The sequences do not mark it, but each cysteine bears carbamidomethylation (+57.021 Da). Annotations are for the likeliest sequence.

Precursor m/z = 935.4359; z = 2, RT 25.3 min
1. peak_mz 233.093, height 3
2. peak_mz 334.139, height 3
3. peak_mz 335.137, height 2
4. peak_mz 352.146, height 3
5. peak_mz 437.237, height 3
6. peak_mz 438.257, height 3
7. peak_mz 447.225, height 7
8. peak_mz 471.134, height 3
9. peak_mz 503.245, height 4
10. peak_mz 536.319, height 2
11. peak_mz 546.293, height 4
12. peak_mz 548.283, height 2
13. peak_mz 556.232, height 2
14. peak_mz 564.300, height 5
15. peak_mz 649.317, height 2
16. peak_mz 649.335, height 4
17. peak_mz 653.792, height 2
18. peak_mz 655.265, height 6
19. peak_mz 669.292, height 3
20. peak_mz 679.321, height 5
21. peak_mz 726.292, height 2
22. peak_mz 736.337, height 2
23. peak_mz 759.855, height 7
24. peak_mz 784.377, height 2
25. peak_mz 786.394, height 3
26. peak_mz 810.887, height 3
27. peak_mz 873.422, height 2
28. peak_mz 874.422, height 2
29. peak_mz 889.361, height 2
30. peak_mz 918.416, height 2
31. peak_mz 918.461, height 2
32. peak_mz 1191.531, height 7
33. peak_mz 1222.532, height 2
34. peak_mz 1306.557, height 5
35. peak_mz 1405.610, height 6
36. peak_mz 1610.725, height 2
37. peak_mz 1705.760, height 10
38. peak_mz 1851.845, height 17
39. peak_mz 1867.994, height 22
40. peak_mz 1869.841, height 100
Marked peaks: y5 at 548.283, y6 at 649.335, y7 at 786.394, y8 at 873.422, y11 at 1191.531, y12 at 1306.557, y13 at 1405.610, y14^2 at 759.855, b3 at 352.146, b5 at 564.300, b6 at 679.321, b7 at 736.337, b2-18 at 233.093, b3-18 at 334.139, b4-18 at 447.225, b5-18 at 546.293, b16-18 at 1705.760, precursor at 1869.841, y8+i at 874.422
Sequence: YSTLVDGCTSHTGTWGK - secure
Modifications: only the fixed ones
Elemental formula: C80H120N22O28S
Calculated mass: 1868.8363 Da
Explained intensity: 67%
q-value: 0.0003
Source protein: Collagen alpha-1(I) chain (Col1a1, P11087)
Species: Mus musculus
Observed mass: 1868.857 Da
Cleavage: one end was not made by the enzyme
Residues the ladder does not order: Y1-T3, C8-T9, G13-K17

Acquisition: The analysed material came from Mus musculus. Sample details: material: bone marrow myeloma cells; treatment: immunoprecipitation with anti-YBX1 antibody; extract: YBX1 immunoprecipitate, in-gel trypsin digest. Protease: trypsin. Instrument = Q Exactive HF; fragmentation = CID.